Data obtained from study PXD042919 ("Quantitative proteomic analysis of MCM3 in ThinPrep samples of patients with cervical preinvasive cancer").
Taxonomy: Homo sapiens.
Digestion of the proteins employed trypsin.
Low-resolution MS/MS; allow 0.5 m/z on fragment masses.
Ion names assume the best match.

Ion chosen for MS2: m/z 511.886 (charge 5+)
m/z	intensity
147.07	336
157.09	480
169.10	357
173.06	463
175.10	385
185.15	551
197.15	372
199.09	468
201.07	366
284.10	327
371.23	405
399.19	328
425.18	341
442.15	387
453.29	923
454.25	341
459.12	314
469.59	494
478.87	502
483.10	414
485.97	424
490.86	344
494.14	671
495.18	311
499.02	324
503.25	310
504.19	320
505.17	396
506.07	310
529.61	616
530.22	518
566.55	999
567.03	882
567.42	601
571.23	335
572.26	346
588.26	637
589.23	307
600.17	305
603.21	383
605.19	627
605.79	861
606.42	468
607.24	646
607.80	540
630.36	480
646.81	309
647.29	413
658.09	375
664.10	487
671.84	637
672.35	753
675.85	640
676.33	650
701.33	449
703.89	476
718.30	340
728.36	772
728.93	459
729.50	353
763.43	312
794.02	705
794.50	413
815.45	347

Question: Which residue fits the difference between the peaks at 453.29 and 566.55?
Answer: The match is leucine or isoleucine (L/I): gap 113.26, residue mass 113.08.

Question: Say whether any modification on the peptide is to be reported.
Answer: No reportable modification.

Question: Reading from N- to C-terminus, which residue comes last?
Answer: R (arginine).

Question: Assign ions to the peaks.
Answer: 175.10 y1, 453.29 b5, 454.25 b5 M+1, 529.61 y4, 566.55 b6, 607.80 b12++ or y10++, 794.02 y13++

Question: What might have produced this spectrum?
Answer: {"AGKPVICATQMLESMIKKPRPTR": "99%"}

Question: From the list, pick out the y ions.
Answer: y1, y4 and y13.

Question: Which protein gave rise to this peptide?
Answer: Pyruvate kinase PKM (PKM, P14618), residues 320 to 342.

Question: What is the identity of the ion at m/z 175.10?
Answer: The peak at m/z 175.10 is assigned to y1, which represents the last residue (R), charge 1+.

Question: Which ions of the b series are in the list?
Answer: b5 and b6.